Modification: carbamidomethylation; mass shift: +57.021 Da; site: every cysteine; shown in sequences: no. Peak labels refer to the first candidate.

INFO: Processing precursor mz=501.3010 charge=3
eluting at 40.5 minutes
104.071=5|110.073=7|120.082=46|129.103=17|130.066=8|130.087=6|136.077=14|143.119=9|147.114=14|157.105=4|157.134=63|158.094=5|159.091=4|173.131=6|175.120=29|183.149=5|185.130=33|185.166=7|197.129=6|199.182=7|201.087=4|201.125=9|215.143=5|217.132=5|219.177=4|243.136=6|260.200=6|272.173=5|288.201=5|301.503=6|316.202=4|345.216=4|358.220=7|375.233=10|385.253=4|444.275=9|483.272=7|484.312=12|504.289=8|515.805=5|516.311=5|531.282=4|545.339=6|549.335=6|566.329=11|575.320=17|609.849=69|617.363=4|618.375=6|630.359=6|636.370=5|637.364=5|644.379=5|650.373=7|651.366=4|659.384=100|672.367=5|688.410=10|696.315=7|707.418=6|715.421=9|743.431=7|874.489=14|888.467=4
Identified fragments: 659.384 = y11(2+); 609.849 = y10(2+); 157.134 = a2; 185.130 = b2; 175.120 = y1; 575.320 = y5; 874.489 = y7; 566.329 = y9(2+); 688.410 = y6; 375.233 = y3; 201.125 = int. SI; 504.289 = y4; 650.373 = y11-H2O(2+); 173.131 = int. SI-CO; 707.418 = y12-NH3(2+); 288.201 = y2; 516.311 = y8(2+) iso1; 515.805 = y8(2+); 158.094 = y1-NH3; 159.091 = W immonium; 201.087 = int. AE; 345.216 = int. STK[Dimethyl]
Proposed sequence: ALVSTK[Dimethyl]WLAESIR (probable, 90%)
Modified residues: dimethylation on K6; Error: +9.8 ppm; Backbone bonds with an ion: 11 of 12; Observed mass: 1500.881 Da; Stretches of unproven order: A1-L2

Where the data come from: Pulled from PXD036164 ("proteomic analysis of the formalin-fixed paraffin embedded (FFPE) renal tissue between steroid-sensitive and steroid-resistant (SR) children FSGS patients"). Sample from Homo sapiens. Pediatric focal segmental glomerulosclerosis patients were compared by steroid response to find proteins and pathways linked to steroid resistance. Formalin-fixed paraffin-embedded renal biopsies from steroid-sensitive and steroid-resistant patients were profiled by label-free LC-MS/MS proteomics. The sample was digested using trypsin. Acquisition: HCD on Q Exactive HF.